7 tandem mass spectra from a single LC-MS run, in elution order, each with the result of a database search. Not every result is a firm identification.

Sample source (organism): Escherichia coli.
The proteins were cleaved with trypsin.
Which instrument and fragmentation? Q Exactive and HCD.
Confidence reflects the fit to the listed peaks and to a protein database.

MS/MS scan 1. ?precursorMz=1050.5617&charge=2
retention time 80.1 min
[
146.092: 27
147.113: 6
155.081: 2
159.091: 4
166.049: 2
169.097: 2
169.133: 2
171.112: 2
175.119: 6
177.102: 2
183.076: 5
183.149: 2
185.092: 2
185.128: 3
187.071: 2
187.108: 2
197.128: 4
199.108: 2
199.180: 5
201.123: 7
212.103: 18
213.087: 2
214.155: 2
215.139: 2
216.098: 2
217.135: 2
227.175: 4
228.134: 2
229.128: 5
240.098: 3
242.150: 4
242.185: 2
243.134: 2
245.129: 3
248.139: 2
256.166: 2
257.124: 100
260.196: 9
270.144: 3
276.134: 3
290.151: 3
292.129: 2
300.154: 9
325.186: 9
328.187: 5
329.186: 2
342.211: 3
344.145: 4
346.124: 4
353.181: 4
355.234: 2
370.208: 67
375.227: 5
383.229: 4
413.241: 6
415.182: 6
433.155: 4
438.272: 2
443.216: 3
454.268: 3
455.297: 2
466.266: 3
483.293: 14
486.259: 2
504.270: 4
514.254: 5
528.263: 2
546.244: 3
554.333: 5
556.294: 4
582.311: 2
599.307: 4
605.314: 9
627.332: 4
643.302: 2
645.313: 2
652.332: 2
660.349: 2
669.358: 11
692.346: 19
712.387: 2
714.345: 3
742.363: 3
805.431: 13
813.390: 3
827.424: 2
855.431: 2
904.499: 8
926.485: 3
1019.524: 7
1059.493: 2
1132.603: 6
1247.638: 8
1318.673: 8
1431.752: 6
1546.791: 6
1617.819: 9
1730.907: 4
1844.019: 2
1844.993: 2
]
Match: [+57.0215]-AQLLADLADLDVLSTEDLK (70%); alternatively another sequence or form (30%)
Peak annotations: 147.113 y1, 185.128 int(LA), 187.071 int(AD), 199.180 int(LL-28), 201.123 int(LS), 214.155 int(QL-28), 227.175 int(LL), 229.128 a2, 240.098 b2-17, 242.150 int(QL), 242.185 y2-18, 257.124 b2, 260.196 y2, 300.154 int(LAD), 328.187 int(LDV), 342.211 a3, 344.145 int(DLD), 346.124 int(TED), 353.181 b3-17, 355.234 int(QLL), 370.208 b3, 375.227 y3, 413.241 int(LLAD), 415.182 int(DLAD), 433.155 int(STED), 443.216 int(DLDV), 455.297 a4, 466.266 b4-17, 483.293 b4, 486.259 y4-18, 504.270 y4, 554.333 b5, 605.314 y5, 652.332 b6-17, 669.358 b6, 692.346 y6, 805.431 y7, 904.499 y8, 1019.524 y9, 1132.603 y10, 1247.638 y11, 1318.673 y12, 1431.752 y13, 1546.791 y14, 1617.819 y15, 1730.907 y16

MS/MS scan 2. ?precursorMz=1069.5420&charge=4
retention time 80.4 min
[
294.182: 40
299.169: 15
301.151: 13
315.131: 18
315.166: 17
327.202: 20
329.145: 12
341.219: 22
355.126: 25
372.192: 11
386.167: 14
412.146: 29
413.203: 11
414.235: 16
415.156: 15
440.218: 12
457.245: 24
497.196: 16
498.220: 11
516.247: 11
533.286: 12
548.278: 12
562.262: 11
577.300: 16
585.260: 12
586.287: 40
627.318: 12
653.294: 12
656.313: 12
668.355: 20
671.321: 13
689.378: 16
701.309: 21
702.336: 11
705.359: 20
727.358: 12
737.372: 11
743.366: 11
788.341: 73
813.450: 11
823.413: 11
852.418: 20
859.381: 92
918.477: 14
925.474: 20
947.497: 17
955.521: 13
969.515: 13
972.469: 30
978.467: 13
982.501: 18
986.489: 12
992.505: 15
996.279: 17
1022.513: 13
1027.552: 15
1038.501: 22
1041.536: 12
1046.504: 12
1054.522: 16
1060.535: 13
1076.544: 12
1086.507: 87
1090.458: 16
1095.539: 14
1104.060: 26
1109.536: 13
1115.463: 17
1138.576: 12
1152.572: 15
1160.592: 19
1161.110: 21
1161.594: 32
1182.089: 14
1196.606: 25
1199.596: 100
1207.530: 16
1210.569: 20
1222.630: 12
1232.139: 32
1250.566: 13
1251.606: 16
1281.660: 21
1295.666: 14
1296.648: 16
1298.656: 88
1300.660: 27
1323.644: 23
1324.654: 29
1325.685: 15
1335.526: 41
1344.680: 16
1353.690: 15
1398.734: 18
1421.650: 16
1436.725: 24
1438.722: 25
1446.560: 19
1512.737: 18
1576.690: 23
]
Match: GKDLYQFWGDIITNKLNEALAAQGDNVVINLASDEYFK with an M+2 precursor (85%); alternatively GKDLYQFWGDIITN[+0.9840]KLNEALAAQGDNVVINLASDEYFK with an M+1 precursor (5%); alternatively GKDLYQFWGDIITNKLNEALAAQGDN[+0.9840]VVINLASDEYFK with an M+1 precursor (5%)
Either deamidation, or the instrument picked a heavier isotope.
Mods: none | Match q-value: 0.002 | Protein's organism: Escherichia coli
Peak annotations for the leading candidate: 294.182 y2, 299.169 int(NLA), 301.151 b3, 315.131 int(NEA), 327.202 int(VIN), 329.145 int(DNV), 341.219 int(INL), 386.167 y6-17^2, 414.235 b4, 415.156 int(QGDN), 440.218 y3-17, 457.245 y3, 577.300 b5, 586.287 y4, 701.309 y5, 705.359 b6, 788.341 y6, 852.418 b7, 859.381 y7, 972.469 y8, 992.505 b27^3, 1038.501 b8, 1060.535 y20-18^2, 1086.507 y9, 1095.539 b9, 1104.060 b19^2, 1160.592 b20^2, 1182.089 y22-18^2, 1199.596 y10, 1210.569 b10, 1222.630 b22-18^2, 1281.660 y11-17, 1295.666 b23^2, 1298.656 y11, 1323.644 b11, 1324.654 b11 isotope, 1436.725 b12, 1438.722 b26^2

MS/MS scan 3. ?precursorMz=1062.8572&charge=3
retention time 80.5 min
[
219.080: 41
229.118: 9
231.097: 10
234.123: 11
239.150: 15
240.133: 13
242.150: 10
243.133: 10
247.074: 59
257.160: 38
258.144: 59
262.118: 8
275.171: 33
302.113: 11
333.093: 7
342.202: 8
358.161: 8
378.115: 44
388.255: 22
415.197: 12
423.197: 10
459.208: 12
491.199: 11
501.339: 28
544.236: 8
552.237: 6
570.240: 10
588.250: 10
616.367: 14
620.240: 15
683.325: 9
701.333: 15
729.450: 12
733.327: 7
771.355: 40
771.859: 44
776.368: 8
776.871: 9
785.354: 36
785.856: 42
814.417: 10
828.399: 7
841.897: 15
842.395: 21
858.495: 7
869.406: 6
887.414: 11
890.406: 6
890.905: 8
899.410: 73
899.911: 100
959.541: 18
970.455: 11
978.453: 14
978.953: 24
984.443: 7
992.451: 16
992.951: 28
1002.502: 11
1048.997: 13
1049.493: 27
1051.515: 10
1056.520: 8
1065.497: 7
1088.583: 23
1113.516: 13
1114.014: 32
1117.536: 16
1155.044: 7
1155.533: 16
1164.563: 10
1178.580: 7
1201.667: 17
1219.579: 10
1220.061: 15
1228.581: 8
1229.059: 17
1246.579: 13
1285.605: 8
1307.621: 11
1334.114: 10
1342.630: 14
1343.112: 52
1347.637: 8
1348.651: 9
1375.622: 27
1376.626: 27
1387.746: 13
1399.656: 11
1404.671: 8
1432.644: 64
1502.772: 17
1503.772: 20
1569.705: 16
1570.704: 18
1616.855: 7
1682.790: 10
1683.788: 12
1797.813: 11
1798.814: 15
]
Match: DMMIEILRDEEGHIDWLETELDLIQK with an M+2 precursor (99%)
Mods: none | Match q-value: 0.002 | Protein's organism: Escherichia coli
Peak annotations: 219.080 a2, 229.118 int(ID), 231.097 int(ET), 242.150 int(IQ), 243.133 int(IE), 247.074 b2, 257.160 y2-18, 258.144 y2-17, 275.171 y2, 302.113 int(DW), 342.202 int(LDL), 358.161 int(ELD), 378.115 b3, 388.255 y3, 415.197 int(IDW), 423.197 int(GHID), 459.208 int(TELD), 491.199 b4, 501.339 y4, 544.236 int(DWLE), 616.367 y5, 620.240 b5, 729.450 y6, 733.327 b6, 785.354 b13^2, 785.856 b13^2 isotope, 828.399 b7-18, 841.897 b14^2, 842.395 b14^2 isotope, 858.495 y7, 890.406 b15-18^2, 890.905 b15-17^2, 899.410 b15^2, 899.911 b15^2 isotope, 959.541 y8, 992.451 b16^2, 992.951 b16^2 isotope, 1002.502 b8, 1048.997 b17^2, 1049.493 b17^2 isotope, 1056.520 precursor-17^3, 1088.583 y9, 1113.516 b18^2, 1114.014 b18^2 isotope, 1117.536 b9, 1155.533 b19-17^2, 1201.667 y10, 1246.579 b10, 1375.622 b11, 1376.626 b11 isotope, 1387.746 y11, 1432.644 b12, 1502.772 y12, 1503.772 y12 isotope, 1569.705 b13, 1570.704 b13 isotope, 1682.790 b14, 1683.788 b14 isotope, 1797.813 b15, 1798.814 b15 isotope

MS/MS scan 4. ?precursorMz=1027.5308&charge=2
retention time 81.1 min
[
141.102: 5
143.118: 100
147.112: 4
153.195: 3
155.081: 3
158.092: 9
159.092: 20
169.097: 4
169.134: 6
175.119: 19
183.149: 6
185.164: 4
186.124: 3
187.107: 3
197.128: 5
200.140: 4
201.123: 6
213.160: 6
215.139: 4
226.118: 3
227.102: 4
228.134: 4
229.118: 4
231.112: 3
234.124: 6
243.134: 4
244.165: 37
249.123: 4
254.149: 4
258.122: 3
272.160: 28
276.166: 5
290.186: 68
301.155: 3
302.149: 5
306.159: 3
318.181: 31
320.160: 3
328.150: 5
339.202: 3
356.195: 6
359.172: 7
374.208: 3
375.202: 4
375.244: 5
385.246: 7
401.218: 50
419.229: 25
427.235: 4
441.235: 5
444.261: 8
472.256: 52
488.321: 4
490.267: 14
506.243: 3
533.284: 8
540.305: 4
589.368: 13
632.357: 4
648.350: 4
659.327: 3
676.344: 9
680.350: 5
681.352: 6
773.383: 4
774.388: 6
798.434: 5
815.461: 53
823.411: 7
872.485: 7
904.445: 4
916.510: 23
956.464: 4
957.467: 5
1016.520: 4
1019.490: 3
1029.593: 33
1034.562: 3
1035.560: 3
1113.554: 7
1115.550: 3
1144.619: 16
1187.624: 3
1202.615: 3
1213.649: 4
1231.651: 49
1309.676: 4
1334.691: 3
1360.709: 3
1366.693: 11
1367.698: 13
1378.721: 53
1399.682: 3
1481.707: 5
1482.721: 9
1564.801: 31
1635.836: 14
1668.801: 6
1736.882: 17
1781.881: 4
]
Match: [+57.0215]-LFTAWFSDLTPETLVTR (70%); alternatively another sequence or form (30%)
Peak annotations: 143.118 a1, 158.092 y1-17, 159.092 Imm-W, 175.119 y1, 185.164 int(LV-28), 197.128 int(LT-18), 201.123 int(VT), 213.160 int(LV), 215.139 int(LT), 227.102 int(PE), 229.118 int(DL), 231.112 int(FT-18), 249.123 int(FT), 258.122 int(AW), 276.166 y2, 290.186 a2, 302.149 int(FTA-18), 318.181 b2, 320.160 int(FTA), 328.150 int(TPE), 359.172 int(TAW), 401.218 b3-18, 419.229 b3, 441.235 int(LTPE), 472.256 b4-18, 488.321 y4, 490.267 b4, 506.243 int(FTAW), 540.305 int(PETLV), 589.368 y5, 648.350 a5, 676.344 b5, 681.352 y12-17^2, 774.388 y13-17^2, 798.434 y7-17, 815.461 y7, 823.411 b6, 916.510 y8, 1029.593 y9, 1144.619 y10, 1213.649 y11-18, 1231.651 y11, 1360.709 y12-18, 1378.721 y12, 1564.801 y13, 1635.836 y14, 1736.882 y15

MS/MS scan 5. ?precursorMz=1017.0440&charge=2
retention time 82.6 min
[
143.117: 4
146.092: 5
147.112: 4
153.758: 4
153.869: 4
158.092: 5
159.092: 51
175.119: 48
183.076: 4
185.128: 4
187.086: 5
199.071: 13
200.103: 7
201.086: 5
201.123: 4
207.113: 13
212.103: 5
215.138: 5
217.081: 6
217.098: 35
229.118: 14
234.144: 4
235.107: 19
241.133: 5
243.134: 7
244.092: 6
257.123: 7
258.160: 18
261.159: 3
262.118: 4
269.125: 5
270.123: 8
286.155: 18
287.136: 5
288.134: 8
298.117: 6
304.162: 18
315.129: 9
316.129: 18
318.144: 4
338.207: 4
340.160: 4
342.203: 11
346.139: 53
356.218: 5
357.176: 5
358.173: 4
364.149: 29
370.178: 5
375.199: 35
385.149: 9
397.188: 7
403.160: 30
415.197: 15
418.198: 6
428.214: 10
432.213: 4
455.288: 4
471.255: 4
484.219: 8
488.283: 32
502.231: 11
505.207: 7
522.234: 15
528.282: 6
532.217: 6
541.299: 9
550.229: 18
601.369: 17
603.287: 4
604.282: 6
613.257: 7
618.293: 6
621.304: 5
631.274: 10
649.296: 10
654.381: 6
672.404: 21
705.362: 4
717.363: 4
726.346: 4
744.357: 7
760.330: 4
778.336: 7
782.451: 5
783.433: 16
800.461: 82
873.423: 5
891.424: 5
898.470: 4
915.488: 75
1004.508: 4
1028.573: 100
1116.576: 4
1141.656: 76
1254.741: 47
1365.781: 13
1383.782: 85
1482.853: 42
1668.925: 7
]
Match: FSEWVELLLDQALLAER with an M+1 precursor (99%)
Mods: none | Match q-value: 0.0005 | Protein's organism: Escherichia coli
Peak annotations: 158.092 y1-17, 159.092 Imm-W, 175.119 y1, 183.076 int(AE-18), 185.128 int(AL), 199.071 int(SE-18), 200.103 int(QA), 201.086 int(AE), 201.123 int(VE-28), 207.113 a2, 215.138 int(EL-28), 217.081 int(SE), 217.098 b2-18, 229.118 int(VE), 235.107 b2, 243.134 int(EL), 244.092 int(DQ), 258.160 int(WV-28), 286.155 int(WV), 287.136 y2-17, 288.134 int(EW-28), 298.117 int(EW-18), 304.162 y2, 315.129 int(DQA), 316.129 int(EW), 338.207 int(ELL-18), 342.203 int(VEL), 346.139 b3-18, 356.218 int(ELL), 357.176 int(LDQ), 358.173 y3-17, 364.149 b3, 375.199 y3, 385.149 int(SEW-18), 397.188 int(EWV-18), 403.160 int(SEW), 415.197 int(EWV), 428.214 int(LDQA), 455.288 int(VELL), 471.255 y4-17, 488.283 y4, 502.231 int(SEWV), 522.234 a4, 528.282 int(WVEL), 532.217 b4-18, 550.229 b4, 601.369 y5, 621.304 a5, 649.296 b5, 672.404 y6, 760.330 b6-18, 778.336 b6, 782.451 y7-18, 783.433 y7-17, 800.461 y7, 891.424 b7, 898.470 y8-17, 915.488 y8, 1004.508 b8, 1028.573 y9, 1141.656 y10, 1254.741 y11, 1365.781 y12-18, 1383.782 y12, 1482.853 y13, 1668.925 y14

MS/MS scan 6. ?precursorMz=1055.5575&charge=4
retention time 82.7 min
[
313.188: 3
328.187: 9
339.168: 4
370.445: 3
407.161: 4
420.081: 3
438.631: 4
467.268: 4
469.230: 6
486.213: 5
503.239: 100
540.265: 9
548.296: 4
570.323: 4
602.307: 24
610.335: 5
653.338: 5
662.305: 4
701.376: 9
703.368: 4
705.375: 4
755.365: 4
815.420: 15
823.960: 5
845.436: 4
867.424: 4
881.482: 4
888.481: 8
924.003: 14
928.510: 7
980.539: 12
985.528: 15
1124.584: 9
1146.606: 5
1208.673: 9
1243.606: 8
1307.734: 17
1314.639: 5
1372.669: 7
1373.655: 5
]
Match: VVELEKPHYIVPEIEAIATDMLIQLEEEGLNVVPC[+57.0215]AR with an M+2 precursor (90%)
Mods: carbamidomethylation on C35 | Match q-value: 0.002 | Protein's organism: Escherichia coli
Peak annotations: 313.188 int(NVV), 328.187 b3, 469.230 int(PEIE), 486.213 y4-17, 503.239 y4, 540.265 int(PEIEA), 548.296 b9^2, 602.307 y5, 610.335 int(PHYIV), 701.376 y6, 815.420 y7, 823.960 b14^2, 888.481 b15^2, 924.003 b16^2, 928.510 y8, 980.539 b17^2, 985.528 y9, 1208.673 b10, 1243.606 y11, 1307.734 b11, 1372.669 y12

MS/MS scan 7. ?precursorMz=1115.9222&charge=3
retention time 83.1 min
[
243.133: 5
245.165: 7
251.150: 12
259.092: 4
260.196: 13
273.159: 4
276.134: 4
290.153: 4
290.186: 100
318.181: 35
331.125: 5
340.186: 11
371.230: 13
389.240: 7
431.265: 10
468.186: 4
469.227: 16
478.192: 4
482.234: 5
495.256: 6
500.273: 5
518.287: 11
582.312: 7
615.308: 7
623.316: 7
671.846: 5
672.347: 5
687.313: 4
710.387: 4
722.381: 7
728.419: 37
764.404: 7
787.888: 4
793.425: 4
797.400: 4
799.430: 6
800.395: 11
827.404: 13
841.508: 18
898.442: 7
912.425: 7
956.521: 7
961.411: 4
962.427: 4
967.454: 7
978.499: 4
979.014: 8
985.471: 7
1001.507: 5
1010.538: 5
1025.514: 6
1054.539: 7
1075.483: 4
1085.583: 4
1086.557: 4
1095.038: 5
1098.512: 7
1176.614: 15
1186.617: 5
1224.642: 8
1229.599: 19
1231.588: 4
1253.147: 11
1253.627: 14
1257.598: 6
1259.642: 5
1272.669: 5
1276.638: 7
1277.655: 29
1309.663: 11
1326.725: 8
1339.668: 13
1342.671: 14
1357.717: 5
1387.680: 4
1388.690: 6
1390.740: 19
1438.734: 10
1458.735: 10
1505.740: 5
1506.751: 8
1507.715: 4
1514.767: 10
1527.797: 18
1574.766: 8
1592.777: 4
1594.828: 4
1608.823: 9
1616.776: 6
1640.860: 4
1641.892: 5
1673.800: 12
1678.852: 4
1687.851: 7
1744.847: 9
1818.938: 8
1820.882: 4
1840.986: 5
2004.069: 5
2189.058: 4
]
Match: [+42.0106]-FILSNGH[+15.9949]ASMLLYSLLHLTGYDLPLEELK (85%); alternatively another sequence or form (15%)
Mods: acetylation on the N-terminus and oxidation on H7 | Protein's organism: Escherichia coli
Peak annotations: 243.133 int(LE), 251.150 int(LH), 259.092 int(EE), 260.196 y2, 340.186 int(PLE), 371.230 y3-18, 389.240 y3, 469.227 int(PLEE), 500.273 y4-18, 518.287 y4, 582.312 int(PLEEL), 615.308 b11^2, 671.846 b12^2, 672.347 b12^2 isotope, 728.419 y6, 764.404 y13^2, 787.888 b14-18^2, 827.404 b7, 841.508 y7, 898.442 b8, 956.521 y8, 967.454 b9-18, 978.499 b17^2, 985.471 b9, 1085.583 b19^2, 1098.512 b10-18, 1176.614 y10, 1186.617 b21-18^2, 1224.642 y21^2, 1229.599 b11, 1253.147 b22^2, 1259.642 y11-18, 1277.655 y11, 1309.663 b23^2, 1342.671 b12, 1390.740 y12, 1505.740 b13, 1506.751 b13 isotope, 1527.797 y13, 1574.766 b14-18, 1592.777 b14, 1640.860 y14, 1687.851 b15-18, 1818.938 b16, 1840.986 y16, 2004.069 y17